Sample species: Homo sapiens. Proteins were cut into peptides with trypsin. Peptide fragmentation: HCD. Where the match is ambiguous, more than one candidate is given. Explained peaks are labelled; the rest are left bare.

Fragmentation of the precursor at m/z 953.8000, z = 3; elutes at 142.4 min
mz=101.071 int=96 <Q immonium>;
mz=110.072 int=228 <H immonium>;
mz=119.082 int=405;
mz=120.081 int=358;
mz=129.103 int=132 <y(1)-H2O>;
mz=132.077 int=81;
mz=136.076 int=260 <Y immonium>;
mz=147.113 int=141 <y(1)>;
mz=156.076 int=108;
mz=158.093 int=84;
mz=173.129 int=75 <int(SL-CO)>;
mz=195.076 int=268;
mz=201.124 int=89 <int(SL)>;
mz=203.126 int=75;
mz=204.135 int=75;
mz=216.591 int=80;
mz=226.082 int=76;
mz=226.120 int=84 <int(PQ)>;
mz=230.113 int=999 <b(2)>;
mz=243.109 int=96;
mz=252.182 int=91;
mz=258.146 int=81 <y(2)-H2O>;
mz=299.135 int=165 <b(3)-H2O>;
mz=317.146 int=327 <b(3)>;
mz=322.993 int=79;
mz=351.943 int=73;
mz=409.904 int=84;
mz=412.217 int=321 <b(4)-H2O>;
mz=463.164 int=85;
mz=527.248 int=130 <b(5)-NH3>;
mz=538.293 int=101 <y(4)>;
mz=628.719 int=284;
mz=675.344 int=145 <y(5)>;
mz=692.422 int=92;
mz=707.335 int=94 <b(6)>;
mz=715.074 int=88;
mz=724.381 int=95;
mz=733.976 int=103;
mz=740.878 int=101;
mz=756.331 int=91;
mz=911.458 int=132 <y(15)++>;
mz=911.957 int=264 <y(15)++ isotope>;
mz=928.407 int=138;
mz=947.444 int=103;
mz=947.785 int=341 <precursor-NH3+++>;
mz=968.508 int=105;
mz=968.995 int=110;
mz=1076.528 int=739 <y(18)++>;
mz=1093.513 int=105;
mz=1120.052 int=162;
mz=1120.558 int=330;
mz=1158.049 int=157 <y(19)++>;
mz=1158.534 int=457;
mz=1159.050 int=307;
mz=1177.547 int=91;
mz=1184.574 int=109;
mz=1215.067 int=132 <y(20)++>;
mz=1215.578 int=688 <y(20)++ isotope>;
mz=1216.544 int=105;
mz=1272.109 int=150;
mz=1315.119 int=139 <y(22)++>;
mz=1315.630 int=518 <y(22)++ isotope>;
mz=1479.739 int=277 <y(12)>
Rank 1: TQSLNYGC(+57.02)IVENPQTHEVLHYVEK isolated at M+1
How sure: 0.70
Other candidates: TQSLN(+0.98)YGC(+57.02)IVENPQTHEVLHYVEK, probability 0.15; something unlisted, probability 0.15
Source protein: Mannose-1-phosphate guanylyltransferase regulatory subunit alpha (GMPPA, Q96IJ6); Protein's organism: Homo sapiens